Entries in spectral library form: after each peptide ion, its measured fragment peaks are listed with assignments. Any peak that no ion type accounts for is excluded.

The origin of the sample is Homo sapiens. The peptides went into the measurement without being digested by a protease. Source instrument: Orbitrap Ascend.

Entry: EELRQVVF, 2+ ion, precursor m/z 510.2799
120.081:3997 immonium F
166.087:2693 y1+
215.140:573 int(EL-CO)
231.098:594 a2+
241.082:421 b2-H2O+
243.134:301 int(EL)
259.093:310 b2+
265.155:1278 y2+
285.168:396 int(RQ)
319.667:330 b5-H2O++
328.672:393 b5++
369.201:538 b6-H2O++
378.206:755 b6++
398.251:380 int(LRQ)
527.295:698 int(ELRQ)
528.279:800 b4+
638.327:3806 b5-H2O+
656.335:1990 b5+
727.411:5005 a6+
737.394:3936 b6-H2O+
755.405:10000 b6+
761.467:1216 y6+
826.481:1401 a7+
836.465:2344 b7-H2O+
854.475:5952 b7+
Posterior probability: 95%